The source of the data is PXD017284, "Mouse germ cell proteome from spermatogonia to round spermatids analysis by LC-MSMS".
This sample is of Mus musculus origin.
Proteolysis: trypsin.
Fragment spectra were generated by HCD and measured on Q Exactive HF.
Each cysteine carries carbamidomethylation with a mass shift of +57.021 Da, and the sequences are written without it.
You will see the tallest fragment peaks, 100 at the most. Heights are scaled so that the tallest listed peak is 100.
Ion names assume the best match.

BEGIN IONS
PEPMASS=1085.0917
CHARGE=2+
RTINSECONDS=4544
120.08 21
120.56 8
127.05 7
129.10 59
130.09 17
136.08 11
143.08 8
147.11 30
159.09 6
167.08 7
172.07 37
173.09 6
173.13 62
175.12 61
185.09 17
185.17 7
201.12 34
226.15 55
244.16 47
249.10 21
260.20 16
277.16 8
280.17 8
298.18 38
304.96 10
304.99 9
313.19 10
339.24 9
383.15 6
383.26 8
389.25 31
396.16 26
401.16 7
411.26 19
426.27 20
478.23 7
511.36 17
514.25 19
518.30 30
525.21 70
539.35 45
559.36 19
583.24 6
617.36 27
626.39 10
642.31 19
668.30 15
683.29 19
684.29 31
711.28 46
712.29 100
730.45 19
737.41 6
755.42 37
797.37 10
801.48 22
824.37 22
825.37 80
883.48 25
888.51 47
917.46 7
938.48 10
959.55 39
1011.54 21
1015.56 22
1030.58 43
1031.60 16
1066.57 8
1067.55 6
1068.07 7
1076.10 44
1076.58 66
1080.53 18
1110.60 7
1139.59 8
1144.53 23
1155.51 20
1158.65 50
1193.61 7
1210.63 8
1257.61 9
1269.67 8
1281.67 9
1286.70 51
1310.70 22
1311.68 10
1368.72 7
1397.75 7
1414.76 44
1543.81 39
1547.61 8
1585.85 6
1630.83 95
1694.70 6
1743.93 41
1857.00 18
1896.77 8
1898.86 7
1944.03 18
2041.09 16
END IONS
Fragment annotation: {"175.12": "y1 +R", "389.25": "y3 +TI", "518.30": "y4 +E", "617.36": "y5 +V", "730.45": "y6 +L", "801.48": "y7 +A", "888.51": "y8 +S", "959.55": "y9 +A", "1030.58": "y10 +A", "1158.65": "y11 +Q", "1286.70": "y12 +Q", "1414.76": "y13 +Q", "1543.81": "y14 +E", "1630.83": "y15 +S", "1743.93": "y16 +L", "1857.00": "y17 +L", "1944.03": "y18 +S", "2041.09": "y19 +P", "226.15": "b2 +KP", "313.19": "b3 +S", "426.27": "b4 +L", "539.35": "b5 +L", "626.39": "b6 +S", "755.42": "b7 +E", "883.48": "b8 +Q", "1011.54": "b9 +Q", "1139.59": "b10 +Q", "1210.63": "b11 +A", "1281.67": "b12 +A", "1368.72": "b13 +S", "1269.67": "y12-NH3", "1397.75": "y13-NH3", "737.41": "b7-H2O", "1193.61": "b11-NH3", "511.36": "a5", "1076.10": "precursor-H2O++", "1076.58": "precursor-NH3++", "143.08": "int(AA)", "167.08": "int(PS-H2O)", "173.13": "int(SL-CO)", "185.09": "int(PS)", "201.12": "int(SL)", "280.17": "int(PSL-H2O)", "298.18": "int(PSL)", "411.26": "int(PSLL)"}
Call: KPSLLSEQQQAASALVETIR
Conf.: 99%
Also possible: none close
Calculated monoisotopic mass: 2168.1801 Da
Precursor mass error: -5.2 ppm
Share of listed intensity explained: 55%
Bonds covered: 18 of 19
From protein: DENN domain-containing protein 4C (Dennd4c, A6H8H2)
Species: Mus musculus
Residues whose order the peaks leave open: T18-I19